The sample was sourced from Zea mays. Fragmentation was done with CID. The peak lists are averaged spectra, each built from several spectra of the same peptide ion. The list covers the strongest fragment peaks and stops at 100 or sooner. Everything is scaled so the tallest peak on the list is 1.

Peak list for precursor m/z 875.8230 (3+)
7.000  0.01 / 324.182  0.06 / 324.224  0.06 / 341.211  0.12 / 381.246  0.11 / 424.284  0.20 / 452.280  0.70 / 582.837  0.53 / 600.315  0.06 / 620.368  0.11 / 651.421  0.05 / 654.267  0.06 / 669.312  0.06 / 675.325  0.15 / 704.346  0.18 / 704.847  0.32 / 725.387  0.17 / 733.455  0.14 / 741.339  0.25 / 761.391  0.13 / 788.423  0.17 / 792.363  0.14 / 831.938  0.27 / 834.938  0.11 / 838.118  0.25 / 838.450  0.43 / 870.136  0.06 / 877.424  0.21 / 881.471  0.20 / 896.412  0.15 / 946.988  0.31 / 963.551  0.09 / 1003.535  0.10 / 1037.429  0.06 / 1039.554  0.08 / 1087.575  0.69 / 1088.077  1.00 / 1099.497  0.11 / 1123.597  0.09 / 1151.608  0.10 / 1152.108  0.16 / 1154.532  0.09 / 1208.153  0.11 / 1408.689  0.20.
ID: LPLGAPALMVSPQADPAAAVRPDLVR, 0.90
Modifications: none; Chemical formula: C117H197N33O33S; Share of listed intensity explained: 67%; Source protein: Oil body-associated protein 2A (OBAP2A, B4FFK9); Position in protein: 170-195; Organism: Zea mays; Stretches of unproven order: P6-A7, P12-D15, P16-R26
Assignments:
- y11++, 582.837
- y15++, 788.423
- y16++, 831.938
- y17++, 881.471
- y18++, 946.988
- y19++, 1003.535
- y21++, 1087.575
- y23++, 1151.608
- y24++, 1208.153
- y25+++, 838.118
- b3, 324.224
- b4, 381.246
- b5, 452.280
- b7, 620.368
- b8, 733.455
- b10, 963.551
- a5, 424.284
- parent-NH3+++, 870.136
- y25+++ iso1, 838.450
- y21++ iso1, 1088.077
- y23++ iso1, 1152.108